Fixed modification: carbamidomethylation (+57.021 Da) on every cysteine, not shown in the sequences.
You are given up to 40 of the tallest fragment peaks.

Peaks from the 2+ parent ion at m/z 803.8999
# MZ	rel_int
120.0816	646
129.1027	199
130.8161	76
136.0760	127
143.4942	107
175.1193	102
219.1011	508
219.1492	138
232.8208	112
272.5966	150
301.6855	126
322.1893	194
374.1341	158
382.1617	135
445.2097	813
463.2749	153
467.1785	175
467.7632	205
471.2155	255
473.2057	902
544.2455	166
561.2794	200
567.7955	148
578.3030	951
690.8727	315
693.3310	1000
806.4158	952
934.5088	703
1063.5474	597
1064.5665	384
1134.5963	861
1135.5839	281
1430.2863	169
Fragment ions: 175.1193 -> y1+ +R, 322.1893 -> y2+ +F, 578.3030 -> y4+ +QQ, 693.3310 -> y5+ +D, 806.4158 -> y6+ +L, 934.5088 -> y7+ +K, 467.7632 -> y7++, 1063.5474 -> y8+ +E, 1134.5963 -> y9+ +A, 567.7955 -> y9++, 690.8727 -> y11++ +FV, 374.1341 -> b3+ +(pyro)-QDF, 473.2057 -> b4+ +V, 544.2455 -> b5+ +A, 561.2794 -> y4-NH3+, 445.2097 -> a4+, 120.0816 -> Imm-F
Peptide call: (pyro)-QDFVAEKLDQQFR (99%)
Chemical formula: C72H107N19O23; Monoisotopic mass: 1605.7787 Da; Backbone bonds with an ion: 10 of 12; Taxon: Homo sapiens; Precursor neutral mass: 1605.785 Da; Residues the ladder does not order: Q1-D2

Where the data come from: This sample is of Homo sapiens origin. The enzyme used for digestion was trypsin. Fragmented using HCD.